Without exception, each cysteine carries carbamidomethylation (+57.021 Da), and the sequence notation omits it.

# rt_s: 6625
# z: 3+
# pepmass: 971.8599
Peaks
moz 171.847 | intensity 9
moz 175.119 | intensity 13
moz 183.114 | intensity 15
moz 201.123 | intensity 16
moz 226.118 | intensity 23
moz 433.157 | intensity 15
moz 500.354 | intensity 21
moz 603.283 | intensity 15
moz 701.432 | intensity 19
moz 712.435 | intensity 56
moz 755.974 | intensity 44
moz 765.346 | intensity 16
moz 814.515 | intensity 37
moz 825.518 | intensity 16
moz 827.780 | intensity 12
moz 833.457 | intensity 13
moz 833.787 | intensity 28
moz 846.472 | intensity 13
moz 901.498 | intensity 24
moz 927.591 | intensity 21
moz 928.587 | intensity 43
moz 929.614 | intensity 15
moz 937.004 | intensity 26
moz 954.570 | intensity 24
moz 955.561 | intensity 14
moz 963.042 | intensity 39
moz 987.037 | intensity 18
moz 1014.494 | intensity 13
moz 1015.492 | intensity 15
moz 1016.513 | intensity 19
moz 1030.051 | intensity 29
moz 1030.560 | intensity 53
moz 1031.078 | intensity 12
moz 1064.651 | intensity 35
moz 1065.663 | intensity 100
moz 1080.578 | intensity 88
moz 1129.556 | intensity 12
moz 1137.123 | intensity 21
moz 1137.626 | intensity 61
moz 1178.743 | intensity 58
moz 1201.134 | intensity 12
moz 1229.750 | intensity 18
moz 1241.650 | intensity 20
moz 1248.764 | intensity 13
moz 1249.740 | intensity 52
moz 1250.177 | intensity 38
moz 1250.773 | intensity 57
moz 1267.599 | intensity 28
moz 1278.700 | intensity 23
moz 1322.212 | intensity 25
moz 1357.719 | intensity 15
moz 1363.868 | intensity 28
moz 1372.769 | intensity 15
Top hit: VTASGPQLTSVADLDTQFKEIPDLVLR (highly likely)
Modified residues: none
Mass error: +2.9 ppm
Bond coverage: 9 of 26
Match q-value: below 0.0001
From protein: Rhoptry neck protein RON5 (RON5, S8ERS3)
Measured neutral mass: 2912.558 Da
Order taken from the database: V1-T2, A3-Q7, S10-V11, A12-E20, P22-D23, L24-L26
Assigned peaks:
mz,ion
175.119,y1
183.114,b2-H2O
201.123,b2
500.354,y4
712.435,y6
825.518,y7
937.004,y16 2+
1030.051,y18 2+
1030.560,y18 2+ isotope
1064.651,y9-H2O
1080.578,y19 2+
1137.123,y20 2+

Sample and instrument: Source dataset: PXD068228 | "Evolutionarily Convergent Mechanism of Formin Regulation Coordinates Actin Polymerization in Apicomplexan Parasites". The sample comes from Toxoplasma gondii ME49. Conditions of this sample: strain: ME49; extract: in-gel tryptic digest. Peptides were generated by digestion with trypsin. Acquisition was done on Orbitrap Eclipse.